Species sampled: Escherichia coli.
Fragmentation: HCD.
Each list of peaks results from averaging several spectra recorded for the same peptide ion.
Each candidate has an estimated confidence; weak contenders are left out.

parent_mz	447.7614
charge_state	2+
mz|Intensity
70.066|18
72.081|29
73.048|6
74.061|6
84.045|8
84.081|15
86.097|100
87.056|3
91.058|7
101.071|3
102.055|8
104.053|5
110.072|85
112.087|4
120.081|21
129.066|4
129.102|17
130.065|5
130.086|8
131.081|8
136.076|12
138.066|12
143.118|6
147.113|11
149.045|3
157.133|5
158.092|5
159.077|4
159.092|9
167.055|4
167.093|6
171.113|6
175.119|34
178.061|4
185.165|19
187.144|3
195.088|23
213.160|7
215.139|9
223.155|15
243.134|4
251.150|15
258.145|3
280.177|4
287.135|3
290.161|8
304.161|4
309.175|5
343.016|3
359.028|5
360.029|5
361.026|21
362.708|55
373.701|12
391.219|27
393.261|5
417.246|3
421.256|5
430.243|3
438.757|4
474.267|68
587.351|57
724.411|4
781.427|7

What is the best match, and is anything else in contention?
LGHLGLER
Estimated confidence: 99%

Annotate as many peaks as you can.
y1 175.119
y2 304.161
y3 417.246
y4 474.267
y5 587.351
y6 724.411
y6++ 362.708
y7 781.427
y7++ 391.219
b2 171.113
b4 421.256
y1-NH3 158.092
y2-NH3 287.135
b3-H2O 290.161
a2 143.118
a3 280.177
a4 393.261
precursor-H2O++ 438.757
internal GH-CO 167.093
internal GH 195.088
internal LE-CO 215.139
internal HL-CO 223.155
internal LE 243.134
internal HL 251.150
imm E-H2O 84.045
imm L/I 86.097
imm E 102.055
imm H 110.072
imm R-NH3 112.087

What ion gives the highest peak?
That peak, m/z 86.097, is imm L/I: the immonium ion of leucine or isoleucine.

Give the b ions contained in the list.
b2 and b4.